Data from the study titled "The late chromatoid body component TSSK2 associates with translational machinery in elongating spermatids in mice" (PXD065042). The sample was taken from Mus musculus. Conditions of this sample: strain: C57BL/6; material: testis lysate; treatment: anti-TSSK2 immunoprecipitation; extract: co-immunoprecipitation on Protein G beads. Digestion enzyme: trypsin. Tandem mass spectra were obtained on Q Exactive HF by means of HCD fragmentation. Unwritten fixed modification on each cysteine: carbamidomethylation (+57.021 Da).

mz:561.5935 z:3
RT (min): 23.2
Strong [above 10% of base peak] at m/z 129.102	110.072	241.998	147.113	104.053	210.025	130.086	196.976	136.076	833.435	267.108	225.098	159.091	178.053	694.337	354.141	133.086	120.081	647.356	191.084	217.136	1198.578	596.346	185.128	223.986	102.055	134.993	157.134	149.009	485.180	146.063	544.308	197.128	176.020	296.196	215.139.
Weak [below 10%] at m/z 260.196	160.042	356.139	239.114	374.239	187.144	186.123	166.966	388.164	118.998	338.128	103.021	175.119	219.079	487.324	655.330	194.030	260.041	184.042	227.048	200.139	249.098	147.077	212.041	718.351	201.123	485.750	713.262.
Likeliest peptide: MSHEPMHWCLNLK [high]
Mods: only the fixed ones
Calculated mass: 1681.7527 Da
Mass error: +3.5 ppm
Explained intensity: 47%
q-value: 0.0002
Source protein: Testis-specific serine kinase substrate (Tsks, O54887)
Location: 62-74
Observed mass: 1681.759 Da
Labelled peaks: 102.06 [Imm-E]; 104.05 [Imm-M]; 110.07 [Imm-H]; 129.10 [y1-H2O]; 130.09 [y1-NH3]; 147.11 [y1]; 159.09 [Imm-W]; 191.08 [a2]; 219.08 [b2]; 260.20 [y2]; 338.13 [b3-H2O]; 354.14 [internal SHE]; 356.14 [b3]; 374.24 [y3]; 388.16 [internal CLN]; 485.18 [b4]; 485.75 [y7++]; 487.32 [y4]; 647.36 [y5]; 833.44 [y6]; 1198.58 [y9]